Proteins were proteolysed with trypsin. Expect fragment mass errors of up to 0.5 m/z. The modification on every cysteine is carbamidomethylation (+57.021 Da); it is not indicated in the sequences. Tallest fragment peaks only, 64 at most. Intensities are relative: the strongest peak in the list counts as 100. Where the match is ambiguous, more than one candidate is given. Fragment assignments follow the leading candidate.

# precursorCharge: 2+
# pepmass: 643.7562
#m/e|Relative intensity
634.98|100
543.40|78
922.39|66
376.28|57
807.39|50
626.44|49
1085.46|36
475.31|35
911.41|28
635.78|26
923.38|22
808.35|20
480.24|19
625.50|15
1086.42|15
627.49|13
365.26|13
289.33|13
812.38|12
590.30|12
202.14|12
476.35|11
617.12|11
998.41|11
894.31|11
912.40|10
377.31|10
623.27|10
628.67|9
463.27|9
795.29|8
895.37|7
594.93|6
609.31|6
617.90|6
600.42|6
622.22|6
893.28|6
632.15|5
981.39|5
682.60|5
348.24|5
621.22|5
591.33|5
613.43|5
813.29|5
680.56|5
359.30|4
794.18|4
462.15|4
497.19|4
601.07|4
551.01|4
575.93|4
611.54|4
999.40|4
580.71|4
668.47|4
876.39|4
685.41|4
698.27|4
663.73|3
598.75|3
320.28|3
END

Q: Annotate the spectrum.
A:
mz,ion
289.33,y3 +GGR
376.28,y4 +S
475.31,y5 +V
590.30,y6 +D
807.39,y8 +CG
922.39,y9 +D
1085.46,y10 +Y
543.40,y10^2+
600.42,y11^2+ +N
202.14,b2 +SN
365.26,b3 +Y
480.24,b4 +D
812.38,b7 +CGD
911.41,b8 +V
998.41,b9 +S
359.30,y4-17
348.24,b3-17
462.15,b4-18
463.27,b4-17
622.22,b5-18
623.27,b5-17
795.29,b7-17
893.28,b8-18
894.31,b8-17
981.39,b9-17
634.98,prec-18^2+
377.31,y4 isotope
476.35,y5 isotope
591.33,y6 isotope
808.35,y8 isotope
813.29,b7 isotope
895.37,b8-17 isotope
912.40,b8 isotope
923.38,y9 isotope
999.40,b9 isotope
1086.42,y10 isotope

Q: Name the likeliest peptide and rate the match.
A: SNYDCGDVSGGR - confident

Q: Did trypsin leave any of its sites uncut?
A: The peptide contains none.